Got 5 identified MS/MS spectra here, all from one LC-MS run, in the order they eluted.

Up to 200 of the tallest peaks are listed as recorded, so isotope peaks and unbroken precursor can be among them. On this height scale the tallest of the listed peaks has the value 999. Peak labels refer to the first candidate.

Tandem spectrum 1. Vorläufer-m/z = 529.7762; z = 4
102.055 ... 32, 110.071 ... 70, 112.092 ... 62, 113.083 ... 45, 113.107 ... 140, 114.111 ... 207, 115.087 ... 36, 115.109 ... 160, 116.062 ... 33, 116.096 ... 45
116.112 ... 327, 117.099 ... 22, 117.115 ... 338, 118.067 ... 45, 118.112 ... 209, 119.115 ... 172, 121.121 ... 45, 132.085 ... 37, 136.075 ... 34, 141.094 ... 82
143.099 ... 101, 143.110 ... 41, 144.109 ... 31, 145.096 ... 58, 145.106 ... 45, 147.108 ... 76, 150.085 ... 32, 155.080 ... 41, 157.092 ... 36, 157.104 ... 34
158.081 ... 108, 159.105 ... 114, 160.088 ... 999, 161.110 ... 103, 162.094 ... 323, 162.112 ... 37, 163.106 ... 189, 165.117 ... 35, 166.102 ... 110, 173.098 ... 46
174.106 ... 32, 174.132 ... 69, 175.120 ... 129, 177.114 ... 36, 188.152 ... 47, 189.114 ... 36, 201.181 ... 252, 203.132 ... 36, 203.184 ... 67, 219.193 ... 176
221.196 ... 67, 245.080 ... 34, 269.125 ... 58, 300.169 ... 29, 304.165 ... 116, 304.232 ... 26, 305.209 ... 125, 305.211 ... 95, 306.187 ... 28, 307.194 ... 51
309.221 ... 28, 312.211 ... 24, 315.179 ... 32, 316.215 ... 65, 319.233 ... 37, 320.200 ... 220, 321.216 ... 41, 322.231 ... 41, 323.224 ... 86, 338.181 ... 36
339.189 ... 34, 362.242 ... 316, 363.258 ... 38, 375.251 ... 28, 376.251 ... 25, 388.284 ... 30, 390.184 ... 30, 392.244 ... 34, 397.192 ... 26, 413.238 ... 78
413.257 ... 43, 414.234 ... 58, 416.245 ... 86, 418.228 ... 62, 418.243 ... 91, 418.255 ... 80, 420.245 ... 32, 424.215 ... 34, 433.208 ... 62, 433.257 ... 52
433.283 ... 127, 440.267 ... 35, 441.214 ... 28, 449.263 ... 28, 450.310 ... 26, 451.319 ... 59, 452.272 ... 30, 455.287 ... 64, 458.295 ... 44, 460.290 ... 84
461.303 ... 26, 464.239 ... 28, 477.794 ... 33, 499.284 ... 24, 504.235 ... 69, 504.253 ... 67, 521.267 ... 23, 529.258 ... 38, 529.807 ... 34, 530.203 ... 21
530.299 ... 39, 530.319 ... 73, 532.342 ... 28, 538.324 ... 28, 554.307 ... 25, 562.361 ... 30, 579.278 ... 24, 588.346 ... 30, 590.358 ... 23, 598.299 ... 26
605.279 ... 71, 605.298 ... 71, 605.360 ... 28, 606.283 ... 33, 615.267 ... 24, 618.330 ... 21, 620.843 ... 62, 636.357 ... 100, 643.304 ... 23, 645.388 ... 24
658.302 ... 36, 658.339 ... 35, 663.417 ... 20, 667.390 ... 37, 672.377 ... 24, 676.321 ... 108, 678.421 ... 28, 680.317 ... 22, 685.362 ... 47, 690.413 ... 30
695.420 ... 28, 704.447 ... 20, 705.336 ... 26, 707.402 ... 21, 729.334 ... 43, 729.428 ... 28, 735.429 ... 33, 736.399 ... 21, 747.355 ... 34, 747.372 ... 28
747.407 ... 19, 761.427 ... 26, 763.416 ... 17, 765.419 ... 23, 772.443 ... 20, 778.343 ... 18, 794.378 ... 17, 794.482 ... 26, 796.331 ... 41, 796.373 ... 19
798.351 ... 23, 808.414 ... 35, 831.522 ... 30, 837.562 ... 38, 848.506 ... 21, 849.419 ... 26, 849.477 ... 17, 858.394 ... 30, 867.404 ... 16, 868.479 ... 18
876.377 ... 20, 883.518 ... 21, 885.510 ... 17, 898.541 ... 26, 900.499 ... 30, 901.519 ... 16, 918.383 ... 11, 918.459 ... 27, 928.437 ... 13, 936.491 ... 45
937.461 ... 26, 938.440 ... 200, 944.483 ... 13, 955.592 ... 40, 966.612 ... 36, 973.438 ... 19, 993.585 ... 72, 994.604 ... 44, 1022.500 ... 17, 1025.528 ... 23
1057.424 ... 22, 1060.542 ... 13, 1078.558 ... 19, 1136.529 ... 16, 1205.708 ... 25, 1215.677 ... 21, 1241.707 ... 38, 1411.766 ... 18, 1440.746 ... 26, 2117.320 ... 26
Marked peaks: 175.120 -> y(1); 304.165 -> y(2); 433.208 -> y(3); 504.235 -> y(4); 605.298 -> y(5); 676.321 -> y(6); 747.355 -> y(7); 433.283 -> b(2)++; 994.604 -> b(3); 620.843 -> b(5)++; 685.362 -> b(6)++; 1440.746 -> b(7); 658.302 -> y(6)-H2O; 858.394 -> y(8)-H2O; 747.407 -> b(8)-H2O++; 837.562 -> a(2); 966.612 -> a(3); 102.055 -> immonium E; 305.211 -> whole tag; 113.107 -> tag reporter; 114.111 -> tag reporter; 115.109 -> tag reporter; 116.112 -> tag reporter; 117.115 -> tag reporter; 118.112 -> tag reporter; 119.115 -> tag reporter; 121.121 -> tag reporter
Proposed sequence: [+304.2054]-QK[+304.2054]EMDEAATAEER
Match confidence: 90%
Backbone bonds with an ion: 10 of 12
Precursor neutral mass: 2115.076 Da

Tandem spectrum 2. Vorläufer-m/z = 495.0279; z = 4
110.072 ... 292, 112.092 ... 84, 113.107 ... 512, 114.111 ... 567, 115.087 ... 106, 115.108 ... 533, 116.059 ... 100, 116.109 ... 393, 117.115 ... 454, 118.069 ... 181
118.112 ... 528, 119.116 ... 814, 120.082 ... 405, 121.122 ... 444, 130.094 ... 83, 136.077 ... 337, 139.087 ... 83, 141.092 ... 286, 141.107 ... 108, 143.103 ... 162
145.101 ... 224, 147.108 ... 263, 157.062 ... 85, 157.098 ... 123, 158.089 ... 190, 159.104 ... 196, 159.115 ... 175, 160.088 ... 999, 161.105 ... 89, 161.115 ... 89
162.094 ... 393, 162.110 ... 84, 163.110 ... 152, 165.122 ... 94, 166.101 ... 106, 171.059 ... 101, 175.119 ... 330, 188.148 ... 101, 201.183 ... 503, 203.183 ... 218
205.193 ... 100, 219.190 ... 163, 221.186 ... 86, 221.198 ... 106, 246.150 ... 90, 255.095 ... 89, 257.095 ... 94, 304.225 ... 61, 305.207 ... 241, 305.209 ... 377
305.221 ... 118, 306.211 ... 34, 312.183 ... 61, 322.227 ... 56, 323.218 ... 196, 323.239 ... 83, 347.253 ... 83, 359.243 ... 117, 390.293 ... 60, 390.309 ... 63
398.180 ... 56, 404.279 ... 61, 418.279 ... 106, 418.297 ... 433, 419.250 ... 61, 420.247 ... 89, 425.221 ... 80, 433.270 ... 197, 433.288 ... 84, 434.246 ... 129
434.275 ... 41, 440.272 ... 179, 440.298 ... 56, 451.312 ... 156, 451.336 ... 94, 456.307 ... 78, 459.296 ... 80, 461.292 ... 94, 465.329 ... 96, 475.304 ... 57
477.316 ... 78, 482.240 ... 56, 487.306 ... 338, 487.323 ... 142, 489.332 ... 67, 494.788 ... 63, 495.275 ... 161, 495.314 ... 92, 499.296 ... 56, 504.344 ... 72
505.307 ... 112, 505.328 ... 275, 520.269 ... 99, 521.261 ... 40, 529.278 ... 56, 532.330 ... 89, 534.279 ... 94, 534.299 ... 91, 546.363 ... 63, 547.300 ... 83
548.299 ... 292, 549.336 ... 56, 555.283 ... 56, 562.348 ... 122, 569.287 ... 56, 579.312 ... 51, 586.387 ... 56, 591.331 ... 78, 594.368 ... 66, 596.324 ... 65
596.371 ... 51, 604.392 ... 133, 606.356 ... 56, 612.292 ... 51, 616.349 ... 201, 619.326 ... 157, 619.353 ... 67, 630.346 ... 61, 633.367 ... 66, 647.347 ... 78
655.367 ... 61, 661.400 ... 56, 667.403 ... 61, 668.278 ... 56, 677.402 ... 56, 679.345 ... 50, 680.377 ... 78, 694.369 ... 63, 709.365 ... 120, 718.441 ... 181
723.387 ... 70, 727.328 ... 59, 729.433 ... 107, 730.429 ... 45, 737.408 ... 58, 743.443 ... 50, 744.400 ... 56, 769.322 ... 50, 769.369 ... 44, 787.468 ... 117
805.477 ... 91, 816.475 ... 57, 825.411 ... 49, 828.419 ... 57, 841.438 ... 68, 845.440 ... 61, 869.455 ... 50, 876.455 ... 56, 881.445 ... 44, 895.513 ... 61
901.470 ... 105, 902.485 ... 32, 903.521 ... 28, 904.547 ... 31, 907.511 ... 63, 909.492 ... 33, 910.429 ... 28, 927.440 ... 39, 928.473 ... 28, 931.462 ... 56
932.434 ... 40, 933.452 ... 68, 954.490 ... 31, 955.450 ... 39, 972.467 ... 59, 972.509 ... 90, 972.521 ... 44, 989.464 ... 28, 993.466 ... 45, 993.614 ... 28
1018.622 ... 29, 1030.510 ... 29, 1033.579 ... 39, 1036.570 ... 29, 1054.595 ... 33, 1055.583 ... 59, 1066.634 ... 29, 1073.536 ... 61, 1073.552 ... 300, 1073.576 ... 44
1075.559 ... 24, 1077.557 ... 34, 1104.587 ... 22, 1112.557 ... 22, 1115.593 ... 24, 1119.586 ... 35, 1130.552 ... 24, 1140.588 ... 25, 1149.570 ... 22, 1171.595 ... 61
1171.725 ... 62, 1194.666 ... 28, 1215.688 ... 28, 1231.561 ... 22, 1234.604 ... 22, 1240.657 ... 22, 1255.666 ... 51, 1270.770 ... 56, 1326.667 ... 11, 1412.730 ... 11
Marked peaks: 175.119 -> y(1); 359.243 -> y(3); 487.306 -> y(4); 616.349 -> y(5); 606.356 -> y(7)++; 433.270 -> b(1); 548.299 -> b(2); 619.326 -> b(3); 1194.666 -> y(7)-NH3; 737.408 -> b(7)-NH3++; 591.331 -> a(3); 136.077 -> immonium Y; 113.107 -> tag reporter; 114.111 -> tag reporter; 115.108 -> tag reporter; 116.109 -> tag reporter; 117.115 -> tag reporter; 118.112 -> tag reporter; 119.116 -> tag reporter; 121.122 -> tag reporter; 434.275 -> b(1) iso1
Proposed sequence: [+304.2054]-QDAFYK[+304.2054]EQLAR
Match confidence: 90%
Backbone bonds with an ion: 8 of 10
Precursor neutral mass: 1976.082 Da

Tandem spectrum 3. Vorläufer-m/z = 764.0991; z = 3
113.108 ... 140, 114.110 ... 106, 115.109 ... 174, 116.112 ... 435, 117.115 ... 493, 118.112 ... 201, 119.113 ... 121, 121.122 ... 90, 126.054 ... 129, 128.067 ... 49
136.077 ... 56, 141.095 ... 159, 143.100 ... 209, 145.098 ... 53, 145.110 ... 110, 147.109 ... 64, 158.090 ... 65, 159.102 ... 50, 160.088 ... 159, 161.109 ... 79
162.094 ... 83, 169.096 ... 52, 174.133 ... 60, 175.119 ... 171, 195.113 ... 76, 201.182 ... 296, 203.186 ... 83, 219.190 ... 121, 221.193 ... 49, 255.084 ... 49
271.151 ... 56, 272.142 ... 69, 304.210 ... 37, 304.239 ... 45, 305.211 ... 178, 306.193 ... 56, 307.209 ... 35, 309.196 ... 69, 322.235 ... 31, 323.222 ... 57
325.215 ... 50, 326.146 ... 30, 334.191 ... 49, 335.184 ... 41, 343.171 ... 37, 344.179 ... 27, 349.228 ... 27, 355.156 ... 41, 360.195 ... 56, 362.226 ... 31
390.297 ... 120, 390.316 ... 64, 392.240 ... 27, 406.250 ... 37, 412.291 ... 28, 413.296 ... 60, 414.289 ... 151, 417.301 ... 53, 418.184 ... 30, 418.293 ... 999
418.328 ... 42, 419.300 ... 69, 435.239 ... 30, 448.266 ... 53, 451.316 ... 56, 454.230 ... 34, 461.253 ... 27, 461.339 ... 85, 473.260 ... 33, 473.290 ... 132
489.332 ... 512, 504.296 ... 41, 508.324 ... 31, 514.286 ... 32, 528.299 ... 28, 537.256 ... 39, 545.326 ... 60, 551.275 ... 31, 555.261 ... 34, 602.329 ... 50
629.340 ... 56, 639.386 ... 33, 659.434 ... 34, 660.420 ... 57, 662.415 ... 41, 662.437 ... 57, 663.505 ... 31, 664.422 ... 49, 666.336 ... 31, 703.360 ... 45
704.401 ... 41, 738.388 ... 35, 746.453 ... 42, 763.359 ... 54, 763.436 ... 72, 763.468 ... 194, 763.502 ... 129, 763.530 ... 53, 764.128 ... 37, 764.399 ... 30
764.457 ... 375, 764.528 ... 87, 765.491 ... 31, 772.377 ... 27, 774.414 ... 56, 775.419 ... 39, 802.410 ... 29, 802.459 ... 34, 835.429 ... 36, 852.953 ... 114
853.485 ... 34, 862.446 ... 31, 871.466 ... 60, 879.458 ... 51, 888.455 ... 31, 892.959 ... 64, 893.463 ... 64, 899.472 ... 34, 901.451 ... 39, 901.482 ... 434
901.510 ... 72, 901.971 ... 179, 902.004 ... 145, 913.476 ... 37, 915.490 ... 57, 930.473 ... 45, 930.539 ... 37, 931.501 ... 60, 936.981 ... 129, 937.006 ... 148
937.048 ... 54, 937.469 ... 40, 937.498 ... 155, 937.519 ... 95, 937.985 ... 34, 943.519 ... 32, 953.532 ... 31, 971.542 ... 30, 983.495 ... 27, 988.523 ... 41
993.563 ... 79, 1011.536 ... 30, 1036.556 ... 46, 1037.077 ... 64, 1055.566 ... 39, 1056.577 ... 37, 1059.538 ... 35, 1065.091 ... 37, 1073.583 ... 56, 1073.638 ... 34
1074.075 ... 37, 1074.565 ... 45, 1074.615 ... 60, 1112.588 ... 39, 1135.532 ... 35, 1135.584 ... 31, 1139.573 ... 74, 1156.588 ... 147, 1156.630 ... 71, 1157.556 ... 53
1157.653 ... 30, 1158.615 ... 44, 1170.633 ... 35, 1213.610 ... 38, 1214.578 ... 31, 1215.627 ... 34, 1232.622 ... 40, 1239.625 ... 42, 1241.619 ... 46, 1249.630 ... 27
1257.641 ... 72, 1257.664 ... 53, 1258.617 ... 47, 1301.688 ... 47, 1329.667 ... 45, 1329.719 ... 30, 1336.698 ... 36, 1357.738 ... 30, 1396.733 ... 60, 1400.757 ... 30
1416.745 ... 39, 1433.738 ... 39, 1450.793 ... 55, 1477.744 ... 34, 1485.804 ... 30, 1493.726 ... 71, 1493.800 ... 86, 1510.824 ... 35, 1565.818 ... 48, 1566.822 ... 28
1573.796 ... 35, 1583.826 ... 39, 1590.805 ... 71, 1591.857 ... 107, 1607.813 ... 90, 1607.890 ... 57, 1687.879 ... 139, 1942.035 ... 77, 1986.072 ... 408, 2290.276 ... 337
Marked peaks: 175.119 -> y(1); 360.195 -> y(3); 473.290 -> y(4); 602.329 -> y(5); 703.360 -> y(6); 1059.538 -> y(9); 1156.588 -> y(10); 1257.641 -> y(11); 1510.824 -> y(13); 852.953 -> y(15)++; 901.482 -> y(16)++; 937.006 -> y(17)++; 418.293 -> b(1); 489.332 -> b(2); 158.090 -> y(1)-NH3; 271.151 -> y(2)-H2O; 343.171 -> y(3)-NH3; 913.476 -> y(8)-NH3; 1139.573 -> y(10)-NH3; 1239.625 -> y(11)-H2O; 1396.733 -> y(12)-NH3; 1493.800 -> y(13)-NH3; 1590.805 -> y(14)-NH3; 1687.879 -> y(15)-NH3; 892.959 -> y(16)-NH3++; 508.324 -> b(7)-H2O++; 390.297 -> a(1); 461.339 -> a(2); 2290.276 -> p; 344.179 -> internal TEI; 448.266 -> internal PPPR; 454.230 -> internal PEQV; 305.211 -> whole tag; 113.108 -> tag reporter; 114.110 -> tag reporter; 115.109 -> tag reporter; 116.112 -> tag reporter; 117.115 -> tag reporter; 118.112 -> tag reporter; 119.113 -> tag reporter; 121.122 -> tag reporter; 419.300 -> b(1) iso1; 893.463 -> y(16)-NH3++ iso1
Proposed sequence: [+304.2054]-LAPPPPRTPEQVTEIANR
Match confidence: 99%
Backbone bonds with an ion: 12 of 17
Precursor neutral mass: 2289.275 Da

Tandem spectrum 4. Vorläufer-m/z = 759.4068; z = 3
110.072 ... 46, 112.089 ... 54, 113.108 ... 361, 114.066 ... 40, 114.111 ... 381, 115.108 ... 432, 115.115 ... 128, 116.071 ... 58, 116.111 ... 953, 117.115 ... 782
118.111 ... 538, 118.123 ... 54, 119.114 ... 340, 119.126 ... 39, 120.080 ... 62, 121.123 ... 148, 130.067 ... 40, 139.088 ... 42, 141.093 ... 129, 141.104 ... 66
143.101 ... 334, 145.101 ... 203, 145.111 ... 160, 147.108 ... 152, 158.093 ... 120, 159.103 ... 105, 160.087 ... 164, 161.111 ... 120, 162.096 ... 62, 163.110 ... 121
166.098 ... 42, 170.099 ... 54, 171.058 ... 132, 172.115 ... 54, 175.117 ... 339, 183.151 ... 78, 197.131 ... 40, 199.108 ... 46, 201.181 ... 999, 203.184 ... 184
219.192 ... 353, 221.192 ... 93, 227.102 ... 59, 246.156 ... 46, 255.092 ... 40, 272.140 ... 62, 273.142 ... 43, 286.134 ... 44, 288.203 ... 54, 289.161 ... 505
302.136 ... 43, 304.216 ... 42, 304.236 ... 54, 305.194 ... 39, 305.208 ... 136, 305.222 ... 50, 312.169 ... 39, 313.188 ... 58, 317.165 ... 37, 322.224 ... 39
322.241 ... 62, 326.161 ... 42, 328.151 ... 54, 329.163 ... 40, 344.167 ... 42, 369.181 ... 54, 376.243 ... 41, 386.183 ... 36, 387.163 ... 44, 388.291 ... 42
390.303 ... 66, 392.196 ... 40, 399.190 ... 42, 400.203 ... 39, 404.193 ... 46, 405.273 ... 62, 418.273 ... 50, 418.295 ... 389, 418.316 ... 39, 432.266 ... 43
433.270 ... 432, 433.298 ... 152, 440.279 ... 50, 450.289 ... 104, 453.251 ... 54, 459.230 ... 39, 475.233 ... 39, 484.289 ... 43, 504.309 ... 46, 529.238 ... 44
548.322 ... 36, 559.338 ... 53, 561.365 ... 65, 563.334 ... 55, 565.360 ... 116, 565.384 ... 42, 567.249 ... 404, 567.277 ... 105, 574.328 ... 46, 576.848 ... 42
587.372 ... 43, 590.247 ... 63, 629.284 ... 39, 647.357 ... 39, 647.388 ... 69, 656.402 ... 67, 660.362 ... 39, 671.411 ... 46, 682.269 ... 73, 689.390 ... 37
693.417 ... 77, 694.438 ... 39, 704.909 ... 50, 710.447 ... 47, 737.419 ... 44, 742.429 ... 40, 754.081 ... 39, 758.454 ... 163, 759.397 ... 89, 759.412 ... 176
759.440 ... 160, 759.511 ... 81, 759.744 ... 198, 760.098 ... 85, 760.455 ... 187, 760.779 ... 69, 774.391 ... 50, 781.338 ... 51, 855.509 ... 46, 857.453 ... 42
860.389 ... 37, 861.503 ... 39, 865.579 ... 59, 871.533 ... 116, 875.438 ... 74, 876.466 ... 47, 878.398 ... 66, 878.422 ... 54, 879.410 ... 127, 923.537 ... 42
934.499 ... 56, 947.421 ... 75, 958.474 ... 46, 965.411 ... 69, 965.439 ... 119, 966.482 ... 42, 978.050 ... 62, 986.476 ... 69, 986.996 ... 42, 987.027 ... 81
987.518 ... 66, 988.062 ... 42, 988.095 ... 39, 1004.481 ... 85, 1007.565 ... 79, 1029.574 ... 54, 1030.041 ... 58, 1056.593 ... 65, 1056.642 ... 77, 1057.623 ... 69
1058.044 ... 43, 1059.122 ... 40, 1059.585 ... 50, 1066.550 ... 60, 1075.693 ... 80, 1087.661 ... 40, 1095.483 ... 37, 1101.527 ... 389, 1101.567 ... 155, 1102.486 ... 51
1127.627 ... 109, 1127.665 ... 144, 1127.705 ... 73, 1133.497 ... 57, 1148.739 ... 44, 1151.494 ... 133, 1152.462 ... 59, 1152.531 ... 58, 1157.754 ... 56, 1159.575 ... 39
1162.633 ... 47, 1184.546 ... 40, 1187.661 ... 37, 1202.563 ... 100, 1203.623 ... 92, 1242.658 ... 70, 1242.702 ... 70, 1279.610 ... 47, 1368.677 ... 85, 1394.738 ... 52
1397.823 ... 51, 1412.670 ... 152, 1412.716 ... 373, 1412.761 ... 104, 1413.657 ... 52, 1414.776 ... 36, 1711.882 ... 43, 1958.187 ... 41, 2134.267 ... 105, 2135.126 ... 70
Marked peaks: 175.117 -> y(1); 289.161 -> y(3); 404.193 -> y(4); 567.249 -> y(5); 682.269 -> y(6); 781.338 -> y(7); 878.398 -> y(8); 965.439 -> y(9); 1151.494 -> y(11); 418.295 -> b(1); 565.360 -> b(2); 693.417 -> b(3); 656.402 -> b(6)++; 158.093 -> y(1)-NH3; 272.140 -> y(3)-NH3; 386.183 -> y(4)-H2O; 387.163 -> y(4)-NH3; 860.389 -> y(8)-H2O; 947.421 -> y(9)-H2O; 1133.497 -> y(11)-H2O; 647.388 -> b(6)-H2O++; 390.303 -> a(1); 305.208 -> whole tag; 113.108 -> tag reporter; 114.111 -> tag reporter; 115.108 -> tag reporter; 115.115 -> tag reporter; 116.111 -> tag reporter; 117.115 -> tag reporter; 118.111 -> tag reporter; 119.114 -> tag reporter; 121.123 -> tag reporter
Proposed sequence: [+304.2054]-IFQK[+304.2054]GESPVDYDGGR
Match confidence: 99%
Backbone bonds with an ion: 12 of 14
Precursor neutral mass: 2275.199 Da

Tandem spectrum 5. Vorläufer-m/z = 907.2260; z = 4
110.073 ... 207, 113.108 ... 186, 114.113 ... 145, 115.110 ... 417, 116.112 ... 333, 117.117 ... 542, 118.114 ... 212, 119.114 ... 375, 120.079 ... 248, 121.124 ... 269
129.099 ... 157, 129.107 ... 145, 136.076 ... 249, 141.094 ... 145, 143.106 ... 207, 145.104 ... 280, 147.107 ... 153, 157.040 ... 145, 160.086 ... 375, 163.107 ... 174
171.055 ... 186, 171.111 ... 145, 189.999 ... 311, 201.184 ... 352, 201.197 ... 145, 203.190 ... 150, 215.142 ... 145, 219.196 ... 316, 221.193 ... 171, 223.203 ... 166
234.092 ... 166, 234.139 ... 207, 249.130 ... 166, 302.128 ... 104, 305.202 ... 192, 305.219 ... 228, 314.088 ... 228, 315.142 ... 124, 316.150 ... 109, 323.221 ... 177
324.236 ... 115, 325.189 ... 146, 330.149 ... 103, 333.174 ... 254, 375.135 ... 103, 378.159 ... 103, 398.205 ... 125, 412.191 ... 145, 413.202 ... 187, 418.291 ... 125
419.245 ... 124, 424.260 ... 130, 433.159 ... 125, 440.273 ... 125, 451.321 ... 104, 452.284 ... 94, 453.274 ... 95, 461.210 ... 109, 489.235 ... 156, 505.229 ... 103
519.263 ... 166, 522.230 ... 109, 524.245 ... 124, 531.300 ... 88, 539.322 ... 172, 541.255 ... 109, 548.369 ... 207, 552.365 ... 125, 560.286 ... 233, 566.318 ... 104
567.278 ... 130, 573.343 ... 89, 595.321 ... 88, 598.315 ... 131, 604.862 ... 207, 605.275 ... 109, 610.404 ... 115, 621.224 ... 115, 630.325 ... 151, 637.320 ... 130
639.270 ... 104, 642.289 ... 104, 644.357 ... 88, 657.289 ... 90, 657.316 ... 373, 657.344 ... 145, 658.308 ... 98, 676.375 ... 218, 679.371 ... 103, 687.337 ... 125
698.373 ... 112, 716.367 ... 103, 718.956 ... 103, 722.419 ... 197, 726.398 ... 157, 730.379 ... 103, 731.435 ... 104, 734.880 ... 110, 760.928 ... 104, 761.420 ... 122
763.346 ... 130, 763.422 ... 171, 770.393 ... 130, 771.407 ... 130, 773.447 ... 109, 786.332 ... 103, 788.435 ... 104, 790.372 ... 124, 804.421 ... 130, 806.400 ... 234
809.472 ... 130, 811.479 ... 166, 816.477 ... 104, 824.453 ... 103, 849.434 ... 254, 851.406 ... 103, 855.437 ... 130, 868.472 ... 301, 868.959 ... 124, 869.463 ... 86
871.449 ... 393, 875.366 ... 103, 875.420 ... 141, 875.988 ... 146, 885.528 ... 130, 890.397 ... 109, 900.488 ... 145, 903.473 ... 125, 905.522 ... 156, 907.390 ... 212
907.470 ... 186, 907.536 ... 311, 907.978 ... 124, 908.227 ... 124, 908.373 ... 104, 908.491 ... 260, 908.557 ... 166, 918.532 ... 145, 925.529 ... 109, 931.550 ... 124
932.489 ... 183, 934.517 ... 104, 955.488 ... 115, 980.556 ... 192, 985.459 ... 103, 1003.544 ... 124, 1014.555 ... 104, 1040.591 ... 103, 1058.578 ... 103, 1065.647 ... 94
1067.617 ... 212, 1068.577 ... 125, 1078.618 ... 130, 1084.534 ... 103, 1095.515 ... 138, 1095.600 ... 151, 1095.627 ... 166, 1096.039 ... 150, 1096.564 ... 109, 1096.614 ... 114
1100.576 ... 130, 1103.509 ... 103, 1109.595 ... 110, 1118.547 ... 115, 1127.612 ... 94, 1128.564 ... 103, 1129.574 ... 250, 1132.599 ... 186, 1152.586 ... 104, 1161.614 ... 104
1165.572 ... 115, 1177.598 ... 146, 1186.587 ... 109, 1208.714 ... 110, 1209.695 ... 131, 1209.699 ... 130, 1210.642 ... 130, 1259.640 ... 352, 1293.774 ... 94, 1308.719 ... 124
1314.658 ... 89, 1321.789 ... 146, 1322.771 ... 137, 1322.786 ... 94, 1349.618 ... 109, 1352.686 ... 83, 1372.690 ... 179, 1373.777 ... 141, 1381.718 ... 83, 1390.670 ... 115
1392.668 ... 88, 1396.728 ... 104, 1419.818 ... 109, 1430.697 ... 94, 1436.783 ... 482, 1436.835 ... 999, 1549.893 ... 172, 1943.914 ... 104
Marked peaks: 885.528 -> y(4); 1014.555 -> y(5); 1259.640 -> y(7); 630.325 -> y(7)++; 452.284 -> b(1); 566.318 -> b(2); 722.419 -> b(3); 1095.627 -> b(6); 1208.714 -> b(7); 604.862 -> b(7)++; 1321.789 -> b(8); 1436.835 -> b(9); 1127.612 -> b(17)++; 868.472 -> b(4)-NH3; 1078.618 -> b(6)-NH3; 539.322 -> b(6)-H2O++; 1419.818 -> b(9)-NH3; 136.076 -> immonium Y; 113.108 -> tag reporter; 114.113 -> tag reporter; 115.110 -> tag reporter; 116.112 -> tag reporter; 117.117 -> tag reporter; 118.114 -> tag reporter; 119.114 -> tag reporter; 1322.786 -> b(8) iso1
Proposed sequence: [+304.2054]-FNRYPLIIDPSGQATEFIMNEYK[+304.2054]DR
Match confidence: 90%
Backbone bonds with an ion: 11 of 24
Precursor neutral mass: 3624.875 Da

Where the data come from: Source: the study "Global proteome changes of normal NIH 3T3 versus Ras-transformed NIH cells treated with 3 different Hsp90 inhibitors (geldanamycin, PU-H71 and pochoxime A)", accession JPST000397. Derived from Mus musculus. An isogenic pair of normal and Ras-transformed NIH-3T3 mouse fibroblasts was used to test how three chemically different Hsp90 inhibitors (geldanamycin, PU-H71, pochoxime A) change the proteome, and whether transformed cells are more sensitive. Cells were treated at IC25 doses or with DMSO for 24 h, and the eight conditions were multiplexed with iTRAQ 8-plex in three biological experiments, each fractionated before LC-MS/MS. Digestion was done with trypsin. Acquisition was done on TripleTOF 5600.